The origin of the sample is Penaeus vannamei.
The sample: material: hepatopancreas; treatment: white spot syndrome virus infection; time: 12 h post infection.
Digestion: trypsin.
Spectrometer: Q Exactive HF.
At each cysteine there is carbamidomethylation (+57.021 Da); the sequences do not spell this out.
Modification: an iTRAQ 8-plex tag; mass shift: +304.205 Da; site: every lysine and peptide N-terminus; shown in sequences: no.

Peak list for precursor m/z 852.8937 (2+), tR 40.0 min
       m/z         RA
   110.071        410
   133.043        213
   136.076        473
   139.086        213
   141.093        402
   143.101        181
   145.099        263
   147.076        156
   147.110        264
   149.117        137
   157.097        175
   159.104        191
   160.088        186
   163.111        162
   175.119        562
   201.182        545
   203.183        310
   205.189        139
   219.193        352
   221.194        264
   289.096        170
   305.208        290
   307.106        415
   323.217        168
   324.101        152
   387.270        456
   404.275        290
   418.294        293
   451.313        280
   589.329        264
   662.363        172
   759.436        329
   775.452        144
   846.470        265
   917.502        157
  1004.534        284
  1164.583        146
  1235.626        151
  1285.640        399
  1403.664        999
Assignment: VEELCTGAAYCQ - firm
Mods: only the fixed ones
Calculated mass: 1703.7802 Da
Explained intensity: 20%
Cleavages seen: 7 of 11
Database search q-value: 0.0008
From protein: Microtubule-associated protein RP/EB family member 3 (C7M84_009833, A0A3R7QM52)
Residues: 35-46
Taxon: Penaeus vannamei
Measured neutral mass: 1703.773 Da
Peptide ends: one end was not made by the enzyme
Matched peaks: 136.076 Y immonium; 307.106 y(2); 404.275 b(1); 133.043 C(cam) immonium; 662.363 b(3); 289.096 y(2)-H2O; 147.076 y(1); 1235.626 b(9); 1164.583 b(8); 775.452 b(4)